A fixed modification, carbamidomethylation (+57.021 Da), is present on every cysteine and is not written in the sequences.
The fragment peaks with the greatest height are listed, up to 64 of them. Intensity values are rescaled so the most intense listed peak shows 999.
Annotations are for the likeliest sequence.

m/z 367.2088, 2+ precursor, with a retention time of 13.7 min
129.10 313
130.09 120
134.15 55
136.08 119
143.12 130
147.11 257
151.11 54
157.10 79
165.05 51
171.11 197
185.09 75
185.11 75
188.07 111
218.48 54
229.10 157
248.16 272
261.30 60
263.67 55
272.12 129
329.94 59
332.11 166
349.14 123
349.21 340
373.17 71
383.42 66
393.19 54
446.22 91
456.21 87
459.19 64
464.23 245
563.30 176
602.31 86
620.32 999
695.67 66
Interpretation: no peptide assigned

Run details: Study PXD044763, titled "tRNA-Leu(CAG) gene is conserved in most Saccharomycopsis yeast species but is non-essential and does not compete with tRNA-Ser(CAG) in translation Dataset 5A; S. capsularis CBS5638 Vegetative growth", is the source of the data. The material is from Saccharomycopsis capsularis. Recorded for this sample: strain: CBS5638; material: cells; time: 3 days (vegetative growth); medium: YPD agar. Protease: trypsin. Mass spectrometer Q Exactive, fragmentation HCD.